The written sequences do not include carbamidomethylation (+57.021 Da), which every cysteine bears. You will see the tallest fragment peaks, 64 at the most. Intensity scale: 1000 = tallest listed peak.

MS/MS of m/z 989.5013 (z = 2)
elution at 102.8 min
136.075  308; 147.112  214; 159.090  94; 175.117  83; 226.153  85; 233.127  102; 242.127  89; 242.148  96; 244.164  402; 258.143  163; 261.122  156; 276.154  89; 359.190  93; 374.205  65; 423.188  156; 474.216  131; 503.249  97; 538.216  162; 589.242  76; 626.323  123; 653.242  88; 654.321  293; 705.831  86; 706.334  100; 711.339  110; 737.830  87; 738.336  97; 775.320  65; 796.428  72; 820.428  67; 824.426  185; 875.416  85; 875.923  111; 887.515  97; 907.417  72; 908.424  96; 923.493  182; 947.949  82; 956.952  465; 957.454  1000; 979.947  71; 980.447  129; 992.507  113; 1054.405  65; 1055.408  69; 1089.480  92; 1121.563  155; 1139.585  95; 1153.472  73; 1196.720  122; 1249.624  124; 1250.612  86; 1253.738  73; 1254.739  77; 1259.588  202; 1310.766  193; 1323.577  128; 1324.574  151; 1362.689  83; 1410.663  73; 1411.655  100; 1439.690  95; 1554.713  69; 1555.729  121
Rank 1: AVQDTTLQEATGSITVMGR
How sure: 90%
Competing matches: GSYNDMGGPVITTQVTIPK [5%]
PTMs: none
Calculated monoisotopic mass: 1976.9837 Da
Share of listed intensity explained: 7%
From protein: Guanine nucleotide binding protein (G protein), beta polypeptide 3a (GNB3, A0A671YH48)
Neutral mass: 1976.988 Da
Order not fixed by the main ion series: A1-T6, A10-T11, G12-G18
What each peak is (top candidate):
y11+: 1121.563
y12+: 1249.624
y10+: 992.507
y1+: 175.117
y13+: 1362.689
y8+: 820.428
Probably mixed in: YPIEHGIITNWDDM[Oxidation]EK/2 at m/z 988.96, with y1+ 147.112, b2+ 261.122, y2+ 276.154, b3+ 374.205, y3+ 423.188, b4+ 503.249, y4+ 538.216, y5+ 653.242, b8+ 923.493, y8+ 1054.405, b12+ 1439.690, b13+ 1554.713

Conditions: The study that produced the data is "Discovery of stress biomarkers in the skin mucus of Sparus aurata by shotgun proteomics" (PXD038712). Derived from Sparus aurata. The sample: material: skin mucus; treatment: hypoxia. Digested with trypsin. Tandem mass spectra were obtained on Q Exactive.